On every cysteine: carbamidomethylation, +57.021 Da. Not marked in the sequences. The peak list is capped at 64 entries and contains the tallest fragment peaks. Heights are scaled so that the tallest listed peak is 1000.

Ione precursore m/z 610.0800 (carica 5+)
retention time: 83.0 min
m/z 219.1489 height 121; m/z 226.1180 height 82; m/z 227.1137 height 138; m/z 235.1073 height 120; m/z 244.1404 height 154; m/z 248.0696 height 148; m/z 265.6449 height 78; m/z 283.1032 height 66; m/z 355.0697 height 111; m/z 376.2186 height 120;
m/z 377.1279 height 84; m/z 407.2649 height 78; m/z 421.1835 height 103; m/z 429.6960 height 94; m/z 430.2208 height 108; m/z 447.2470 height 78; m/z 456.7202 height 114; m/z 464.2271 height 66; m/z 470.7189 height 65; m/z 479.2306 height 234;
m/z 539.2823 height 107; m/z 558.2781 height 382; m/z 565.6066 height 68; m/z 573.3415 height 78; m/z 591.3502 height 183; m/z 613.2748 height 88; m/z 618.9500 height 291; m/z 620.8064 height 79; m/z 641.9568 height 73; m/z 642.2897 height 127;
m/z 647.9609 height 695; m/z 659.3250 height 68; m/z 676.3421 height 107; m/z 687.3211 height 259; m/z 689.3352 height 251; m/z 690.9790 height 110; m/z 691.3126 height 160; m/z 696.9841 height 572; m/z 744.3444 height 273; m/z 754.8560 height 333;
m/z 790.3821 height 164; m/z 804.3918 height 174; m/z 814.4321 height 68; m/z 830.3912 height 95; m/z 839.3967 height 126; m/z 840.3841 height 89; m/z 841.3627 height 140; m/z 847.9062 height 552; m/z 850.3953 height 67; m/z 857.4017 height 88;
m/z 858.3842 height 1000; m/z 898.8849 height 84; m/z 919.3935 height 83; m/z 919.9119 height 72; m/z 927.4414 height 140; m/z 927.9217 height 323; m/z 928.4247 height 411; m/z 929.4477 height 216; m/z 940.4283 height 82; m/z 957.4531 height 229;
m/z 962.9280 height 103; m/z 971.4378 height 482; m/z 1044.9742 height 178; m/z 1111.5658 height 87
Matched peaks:
  226.1180 y5+++
  227.1137 b2-NH3+
  235.1073 int FS
  244.1404 b2+
  248.0696 int SC
  376.2186 y3+
  421.1835 b7-NH3++
  429.6960 b7++
  430.2208 b3+
  464.2271 y7++
  470.7189 b8-NH3++
  479.2306 b8++
  539.2823 y4+
  558.2781 b4+
  565.6066 y14+++
  618.9500 y15+++
  620.8064 y10++
  647.9609 y16+++
  659.3250 a5+
  676.3421 y5+
  687.3211 b5+
  689.3352 y11++
  696.9841 y17+++
  744.3444 b6+
  754.8560 y12++
  790.3821 y6+
  804.3918 y13++
  830.3912 a7+
  839.3967 y14-NH3++
  841.3627 b7-NH3+
  847.9062 y14++
  858.3842 b7+
  927.4414 y7+
  927.9217 y15++
  928.4247 y15++ M+1
  940.4283 b8-NH3+
  957.4531 b8+
  962.9280 y16-NH3++
  971.4378 y16++
  1044.9742 y17++
  1111.5658 y9+
Suggested sequence: SRWQEGNVFSCSVMHEALHNHYTQK isolated at M+1
Reliability: 90%
Modifications: only the fixed ones; Share of listed intensity explained: 80%; Bond coverage: 20 of 24; Source protein: Immunoglobulin heavy constant gamma 4 (IGHG4, P01861); Residues: 295-319; Protein's organism: Homo sapiens; Precursor neutral mass: 3045.364 Da (M+1 peak)

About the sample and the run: The sample comes from Homo sapiens. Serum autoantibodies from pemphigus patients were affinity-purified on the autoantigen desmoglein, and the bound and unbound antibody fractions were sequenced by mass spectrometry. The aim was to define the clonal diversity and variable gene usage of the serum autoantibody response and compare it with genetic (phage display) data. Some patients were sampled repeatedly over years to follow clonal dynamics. The sample: material: serum antibodies; clinical group: pemphigus; extract: desmoglein affinity-purified (bound) fraction; method: LC-MS/MS, Q Exactive Plus. The protease here was trypsin. The peptide ions were fragmented by HCD.